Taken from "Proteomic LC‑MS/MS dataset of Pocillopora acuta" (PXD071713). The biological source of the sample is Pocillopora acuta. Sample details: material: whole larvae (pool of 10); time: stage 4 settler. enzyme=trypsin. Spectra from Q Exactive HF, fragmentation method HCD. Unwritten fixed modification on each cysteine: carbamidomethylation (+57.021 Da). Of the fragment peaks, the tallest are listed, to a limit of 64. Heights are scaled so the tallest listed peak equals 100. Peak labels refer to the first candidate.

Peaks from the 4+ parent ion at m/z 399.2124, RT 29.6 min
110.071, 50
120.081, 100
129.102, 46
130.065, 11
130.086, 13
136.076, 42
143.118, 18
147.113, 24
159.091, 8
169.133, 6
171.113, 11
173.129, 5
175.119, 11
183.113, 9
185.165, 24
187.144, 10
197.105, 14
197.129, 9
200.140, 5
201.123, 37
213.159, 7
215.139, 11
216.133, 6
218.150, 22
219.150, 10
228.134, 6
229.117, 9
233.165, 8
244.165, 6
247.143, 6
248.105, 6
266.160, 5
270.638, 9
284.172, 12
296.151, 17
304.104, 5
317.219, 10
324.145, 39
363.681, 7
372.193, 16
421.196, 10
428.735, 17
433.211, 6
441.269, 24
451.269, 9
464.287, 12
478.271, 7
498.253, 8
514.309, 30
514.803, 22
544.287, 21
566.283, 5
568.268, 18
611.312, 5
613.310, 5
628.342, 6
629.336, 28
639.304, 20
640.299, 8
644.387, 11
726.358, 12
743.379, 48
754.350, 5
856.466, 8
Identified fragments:
- imm(H), 110.071
- imm(F), 120.081
- y1-H2O+, 129.102
- y1-NH3+, 130.086
- int AV-CO, 143.118
- y1+, 147.113
- imm(W), 159.091
- int AV, 171.113
- int VI-CO, 185.165
- int IN-CO, 200.140
- int VI, 213.159
- int IN, 228.134
- y2+, 244.165
- a2+, 296.151
- b2+, 324.145
- y7-NH3++, 363.681
- y7++, 372.193
- b3+, 421.196
- y8++, 428.735
- y9++, 478.271
- y5+, 514.309
- b4+, 568.268
- a5+, 611.312
- y6+, 629.336
- b5+, 639.304
- y7-NH3+, 726.358
- y7+, 743.379
- y8+, 856.466
Suggested sequence: HWPFAVINDGGRPK (high)
Mods: none
Chemical formula: C74H108N22O18
Monoisotopic mass: 1592.8212 Da
Matched intensity: 59%
Backbone bonds with an ion: 10 of 13